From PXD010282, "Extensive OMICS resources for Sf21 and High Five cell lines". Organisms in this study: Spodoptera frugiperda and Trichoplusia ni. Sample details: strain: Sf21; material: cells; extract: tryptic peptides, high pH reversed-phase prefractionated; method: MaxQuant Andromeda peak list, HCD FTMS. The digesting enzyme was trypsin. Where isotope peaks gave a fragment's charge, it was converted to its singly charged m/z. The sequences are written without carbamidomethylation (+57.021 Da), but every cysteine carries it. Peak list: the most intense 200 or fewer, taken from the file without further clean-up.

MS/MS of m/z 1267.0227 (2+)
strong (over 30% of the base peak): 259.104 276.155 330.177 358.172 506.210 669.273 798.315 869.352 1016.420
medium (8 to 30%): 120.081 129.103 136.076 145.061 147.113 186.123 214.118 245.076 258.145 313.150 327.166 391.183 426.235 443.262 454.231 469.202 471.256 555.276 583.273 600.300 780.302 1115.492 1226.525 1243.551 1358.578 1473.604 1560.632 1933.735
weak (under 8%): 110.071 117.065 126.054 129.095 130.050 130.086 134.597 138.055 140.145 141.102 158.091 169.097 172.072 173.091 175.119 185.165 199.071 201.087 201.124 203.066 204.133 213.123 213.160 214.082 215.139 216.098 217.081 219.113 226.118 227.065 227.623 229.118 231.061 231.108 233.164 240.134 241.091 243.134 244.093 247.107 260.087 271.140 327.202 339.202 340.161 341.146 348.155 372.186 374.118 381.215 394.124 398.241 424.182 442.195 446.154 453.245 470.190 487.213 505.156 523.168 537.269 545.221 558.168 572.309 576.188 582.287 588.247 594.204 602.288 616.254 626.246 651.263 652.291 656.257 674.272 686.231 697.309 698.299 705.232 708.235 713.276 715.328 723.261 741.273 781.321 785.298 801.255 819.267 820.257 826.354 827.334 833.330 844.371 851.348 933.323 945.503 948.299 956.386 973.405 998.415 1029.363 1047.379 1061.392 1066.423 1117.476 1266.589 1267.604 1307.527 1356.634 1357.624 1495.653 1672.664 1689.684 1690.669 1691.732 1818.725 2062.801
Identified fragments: 147.113 y1, 276.155 y2, 391.183 y3, 506.210 y4, 669.273 y5, 798.315 y6, 869.352 y7, 1016.420 y8, 1115.492 y9, 1243.551 y10, 1358.578 y11, 1473.604 y12, 1560.632 y13, 1689.684 y14, 1818.725 y15, 1933.735 y16, 2062.801 y17, 145.061 b2, 259.104 b3, 358.172 b4, 471.256 b5, 600.300 b6, 715.328 b7, 844.371 b8, 973.405 b9, 129.103 y1-H2O, 130.086 y1-NH3, 258.145 y2-H2O, 651.263 y5-H2O, 780.302 y6-H2O, 851.348 y7-H2O, 998.415 y8-H2O, 1226.525 y10-NH3, 1672.664 y14-NH3, 241.091 b3-H2O, 340.161 b4-H2O, 341.146 b4-NH3, 453.245 b5-H2O, 454.231 b5-NH3, 582.287 b6-H2O, 583.273 b6-NH3, 697.309 b7-H2O, 698.299 b7-NH3, 826.354 b8-H2O, 827.334 b8-NH3, 956.386 b9-NH3, 117.065 a2, 231.108 a3, 330.177 a4, 443.262 a5, 572.309 a6, 172.072 internal-GN, 173.091 internal-AE-CO, 185.165 internal-VL-CO, 186.123 internal-NV-CO, 199.071 internal-ES-H2O, 201.087 internal-AE, 203.066 internal-SD, 213.160 internal-VL, 214.118 internal-NV, 215.139 internal-LE-CO, 216.098 internal-DQ-CO, 217.081 internal-ES, 219.113 internal-FA, 227.065 internal-ED-H2O, 231.061 internal-DD, 243.134 internal-LE, 244.093 internal-DQ, 245.076 internal-ED, 271.140 internal-GNV, 327.202 internal-NVL, 348.155 internal-FAE, 374.118 internal-EDE, 394.124 internal-YDD, 446.154 internal-SDDQ, 523.168 internal-EYDD, 120.081 imm(F), 136.076 imm(Y)
Potential peptides:
- SGNVLEDEESDDQVFAEYDDEK - 0.99
Error: +0.3 ppm
Backbone bonds with an ion: 20 of 21
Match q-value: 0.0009
Observed mass: 2532.031 Da
Order taken from the database: S1-G2